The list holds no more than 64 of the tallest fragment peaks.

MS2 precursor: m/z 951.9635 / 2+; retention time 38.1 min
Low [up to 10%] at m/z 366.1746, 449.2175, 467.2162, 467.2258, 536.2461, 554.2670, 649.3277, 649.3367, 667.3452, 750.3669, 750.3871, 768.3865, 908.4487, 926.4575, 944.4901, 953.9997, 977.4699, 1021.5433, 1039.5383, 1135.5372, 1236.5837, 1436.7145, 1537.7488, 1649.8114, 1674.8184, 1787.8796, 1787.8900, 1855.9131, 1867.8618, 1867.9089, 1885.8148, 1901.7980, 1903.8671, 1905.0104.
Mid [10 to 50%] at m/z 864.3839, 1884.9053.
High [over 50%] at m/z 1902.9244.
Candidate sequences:
1) N(+0.98)HLTSLTGTLPNYDNNK 0.98
Modified residues: deamidation on N1; Chemical formula: C81H127N23O30; Order not shown by the fragments: H2-L3, S5-L6, G8-T9, P11-K17
Peaks accounted for:
366.17 → b3+
449.22 → b4-H2O+
467.23 → b4+
536.25 → b5-H2O+
649.33 → b6-H2O+
667.35 → b6+
750.39 → b7-H2O+
768.39 → b7+
864.38 → y7+
908.45 → b9-H2O+
926.46 → b9+
977.47 → y8+
1021.54 → b10-H2O+
1039.54 → b10+
1135.54 → y10+
1236.58 → y11+
1436.71 → y13+
1537.75 → y14+
1787.89 → y16+
1902.92 → p+

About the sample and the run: The sample derives from Chryseobacterium nematophagum. Sample conditions: material: culture supernatant (secreted proteins); genotype: wild type; time: overnight culture; extract: TCA precipitation. The proteins underwent trypsin digestion. Spectrometer: timsTOF HT.